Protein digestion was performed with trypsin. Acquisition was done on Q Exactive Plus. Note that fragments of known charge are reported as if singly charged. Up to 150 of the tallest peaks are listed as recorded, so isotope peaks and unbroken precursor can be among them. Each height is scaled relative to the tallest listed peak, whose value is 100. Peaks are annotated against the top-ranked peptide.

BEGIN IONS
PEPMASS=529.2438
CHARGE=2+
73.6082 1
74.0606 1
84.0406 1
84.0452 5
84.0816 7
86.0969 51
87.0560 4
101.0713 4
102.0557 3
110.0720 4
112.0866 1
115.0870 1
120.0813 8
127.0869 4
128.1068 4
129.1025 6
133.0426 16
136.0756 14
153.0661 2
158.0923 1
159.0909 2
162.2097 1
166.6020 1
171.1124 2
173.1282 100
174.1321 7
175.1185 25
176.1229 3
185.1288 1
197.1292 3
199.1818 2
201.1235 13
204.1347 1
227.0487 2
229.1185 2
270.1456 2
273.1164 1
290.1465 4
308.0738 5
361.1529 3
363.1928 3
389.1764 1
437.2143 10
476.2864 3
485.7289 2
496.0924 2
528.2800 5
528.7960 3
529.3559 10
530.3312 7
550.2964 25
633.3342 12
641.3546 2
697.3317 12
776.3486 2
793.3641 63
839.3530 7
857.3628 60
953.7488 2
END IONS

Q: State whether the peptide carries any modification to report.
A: Yes, modified as follows: carbamidomethylation on C3 and oxidation on M4.

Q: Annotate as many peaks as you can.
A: 86.0969 Imm-L/I, 112.0866 Imm-R-NH3, 120.0813 Imm-F, 133.0426 Imm-C(cam), 158.0923 y1-NH3, 173.1282 a2, 174.1321 a2 M+1, 175.1185 y1, 176.1229 y1 M+1, 201.1235 b2, 273.1164 y2-NH3, 290.1465 y2, 308.0738 int. C[Carbamidomethyl]M[Oxidation], 361.1529 b3, 437.2143 y3, 485.7289 y7^2+, 550.2964 y4, 633.3342 y5-CH4SO, 697.3317 y5, 793.3641 y6-CH4SO, 839.3530 y6-H2O, 857.3628 y6

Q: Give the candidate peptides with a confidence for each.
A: SIC[Carbamidomethyl]M[Oxidation]LFDR [high, 99%]